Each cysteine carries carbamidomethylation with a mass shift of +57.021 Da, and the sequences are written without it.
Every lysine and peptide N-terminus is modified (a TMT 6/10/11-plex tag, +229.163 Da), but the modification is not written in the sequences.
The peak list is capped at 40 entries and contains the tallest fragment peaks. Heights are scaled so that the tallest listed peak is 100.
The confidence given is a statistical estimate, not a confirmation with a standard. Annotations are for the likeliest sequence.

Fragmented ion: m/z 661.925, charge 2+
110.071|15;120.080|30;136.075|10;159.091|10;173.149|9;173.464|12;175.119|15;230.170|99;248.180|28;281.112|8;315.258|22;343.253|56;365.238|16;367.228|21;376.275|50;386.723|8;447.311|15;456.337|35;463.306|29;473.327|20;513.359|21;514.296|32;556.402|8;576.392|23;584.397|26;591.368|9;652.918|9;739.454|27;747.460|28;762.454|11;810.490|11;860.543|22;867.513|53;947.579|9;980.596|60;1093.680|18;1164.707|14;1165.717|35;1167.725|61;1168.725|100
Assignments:
| m/z | ion |
|---|---|
| 376.275 | y1 +K |
| 463.306 | y2 +S |
| 576.392 | y3 +L |
| 739.454 | y4 +Y |
| 810.490 | y5 +A |
| 867.513 | y6 +G |
| 980.596 | y7 +L |
| 343.253 | b1 +L |
| 456.337 | b2 +L |
| 513.359 | b3 +G |
| 584.397 | b4 +A |
| 747.460 | b5 +Y |
| 860.543 | b6 +L |
| 947.579 | b7 +S |
| 315.258 | a1 |
| 556.402 | a4 |
| 652.918 | precursor-H2O++ |
| 136.075 | Imm-Y |
| 230.170 | cleaved tag |
Candidate: LLGAYLSK
Estimated probability: 0.99
Chemical formula: C57[13C]8H109N11[15N]2O15 | Theoretical neutral mass: 1321.8375 Da | Share of listed intensity explained: 55% | Cleavages seen: 7 of 7 | Protein's organism: Chaetomium thermophilum | Residues the ladder does not order: none

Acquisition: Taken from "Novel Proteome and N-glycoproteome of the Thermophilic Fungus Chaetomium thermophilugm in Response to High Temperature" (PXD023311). Sample: Thermochaetoides thermophila. Experimental condition: strain: CGMCC 3.17990; material: mycelium; medium: CCM medium; time: 3 days growth; temperature: 30, 50 and 55 °C mixed in one TMT set; fraction: 17. Proteins were digested with trypsin. Fragmentation by HCD; spectra measured on Q Exactive Plus.